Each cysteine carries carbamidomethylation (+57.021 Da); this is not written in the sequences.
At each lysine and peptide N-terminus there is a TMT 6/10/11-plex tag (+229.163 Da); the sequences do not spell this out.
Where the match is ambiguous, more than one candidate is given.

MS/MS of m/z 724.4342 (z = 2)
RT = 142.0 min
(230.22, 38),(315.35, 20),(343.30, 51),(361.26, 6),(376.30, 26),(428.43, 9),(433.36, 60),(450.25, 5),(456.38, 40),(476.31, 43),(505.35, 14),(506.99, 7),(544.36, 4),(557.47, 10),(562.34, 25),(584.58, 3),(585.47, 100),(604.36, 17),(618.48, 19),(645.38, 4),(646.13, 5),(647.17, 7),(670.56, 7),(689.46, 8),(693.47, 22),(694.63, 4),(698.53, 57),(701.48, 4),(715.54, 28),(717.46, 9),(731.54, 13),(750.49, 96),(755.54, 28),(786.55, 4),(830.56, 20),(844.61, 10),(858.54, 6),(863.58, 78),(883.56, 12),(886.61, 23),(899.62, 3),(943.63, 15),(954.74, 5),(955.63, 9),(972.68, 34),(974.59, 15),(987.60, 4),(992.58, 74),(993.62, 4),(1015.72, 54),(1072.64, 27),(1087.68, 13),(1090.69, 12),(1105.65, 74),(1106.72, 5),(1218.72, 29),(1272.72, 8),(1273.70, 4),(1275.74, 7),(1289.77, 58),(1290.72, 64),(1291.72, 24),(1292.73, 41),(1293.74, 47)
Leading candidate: LIELGMEGK, probability 0.99
PTMs: only the fixed ones; Monoisotopic mass: 1446.8522 Da; Bond coverage: 8 of 8; From protein: Endoplasmic reticulum aminopeptidase 2 (ERAP2, Q6P179); Neutral mass: 1446.854 Da; Order not fixed by the main ion series: none
Labelled peaks:
| m/z | ion |
|---|---|
| 315.35 | a1 |
| 343.30 | b1 |
| 376.30 | y1 |
| 428.43 | a2 |
| 433.36 | y2 |
| 456.38 | b2 |
| 557.47 | a3 |
| 562.34 | y3 |
| 585.47 | b3 |
| 670.56 | a4 |
| 693.47 | y4 |
| 694.63 | y4 iso1 |
| 698.53 | b4 |
| 715.54 | parent-18^2 |
| 750.49 | y5 |
| 755.54 | b5 |
| 858.54 | a6 |
| 863.58 | y6 |
| 886.61 | b6 |
| 974.59 | y7-18 |
| 987.60 | a7 |
| 992.58 | y7 |
| 993.62 | y7 iso1 |
| 1015.72 | b7 |
| 1072.64 | b8 |
| 1087.68 | y8-18 |
| 1105.65 | y8 |
| 1106.72 | y8 iso1 |

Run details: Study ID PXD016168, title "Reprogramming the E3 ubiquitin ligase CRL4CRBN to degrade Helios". The sample was obtained from Homo sapiens. Protease used: trypsin. MS instrument: Orbitrap Fusion Lumos | fragmentation: CID. Fragment m/z values are accurate only to about 0.5.